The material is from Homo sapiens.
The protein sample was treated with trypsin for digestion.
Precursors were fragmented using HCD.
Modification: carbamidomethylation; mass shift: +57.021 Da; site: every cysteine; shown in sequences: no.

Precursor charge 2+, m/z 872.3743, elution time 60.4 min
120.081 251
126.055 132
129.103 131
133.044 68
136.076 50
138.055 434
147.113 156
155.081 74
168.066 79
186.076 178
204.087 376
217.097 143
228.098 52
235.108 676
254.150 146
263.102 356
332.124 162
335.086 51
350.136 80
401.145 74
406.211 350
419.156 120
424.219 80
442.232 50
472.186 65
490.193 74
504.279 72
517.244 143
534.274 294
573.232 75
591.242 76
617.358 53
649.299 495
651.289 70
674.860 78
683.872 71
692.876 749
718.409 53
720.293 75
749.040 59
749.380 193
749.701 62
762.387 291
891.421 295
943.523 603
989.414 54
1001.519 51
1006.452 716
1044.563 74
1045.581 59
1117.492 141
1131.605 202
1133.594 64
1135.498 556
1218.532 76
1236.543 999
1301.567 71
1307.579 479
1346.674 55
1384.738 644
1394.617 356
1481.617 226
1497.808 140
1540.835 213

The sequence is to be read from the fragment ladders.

Neutral precursor mass: 1742.734 Da, from m/z 872.3743 at charge 2+.

y series, reading in from the C-terminus, initial value water plus a proton (19.018):
y1 147.113: +128.095 = K
y3 406.211: +259.098 = maybe C(+57.02) + V, or M + Q; order not shown
y4 534.274: +128.063 = Q
y5 649.299: +115.025 = D
y6 762.387: +113.088 = L/I
y7 891.421: +129.034 = E
y8 1006.452: +115.031 = D
y9 1135.498: +129.046 = E
y10 1236.543: +101.045 = T
y11 1307.579: +71.036 = A
y12 1394.617: +87.038 = S
The last y ion falls 349.12 short of MH+, which corresponds to maybe W + Y; order not shown

Beginning at a proton (1.007), read the b ions from the N-terminus:
b2 263.102: +262.095 = maybe D + F, or M + M; order not shown
b3 350.136: +87.034 = S

What the steps support is [262.095 Da]SSATEDELDQ[259.098 Da]K; they leave the rest open. I and L are not distinguished.

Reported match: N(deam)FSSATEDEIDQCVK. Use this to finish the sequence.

262.095: N(deam)F, 262.095 by calculation
259.098: C(cam)V, 259.099 by calculation
Calculated mass 1742.731 Da; observed 1742.734 Da.

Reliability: very strong
Peak annotations:
* 120.08 = immonium F
* 129.10 = y1-H2O
* 133.04 = immonium C(cam)
* 147.11 = y1
* 235.11 = a2
* 263.10 = b2
* 332.12 = b3-H2O
* 350.14 = b3
* 406.21 = y3
* 419.16 = b4-H2O
* 490.19 = b5-H2O
* 517.24 = y4-NH3
* 534.27 = y4
* 591.24 = b6-H2O
* 649.30 = y5
* 720.29 = b7-H2O
* 762.39 = y6
* 891.42 = y7
* 989.41 = y8-NH3
* 1006.45 = y8
* 1117.49 = y9-H2O
* 1135.50 = y9
* 1218.53 = y10-H2O
* 1236.54 = y10
* 1307.58 = y11
* 1394.62 = y12
* 1481.62 = y13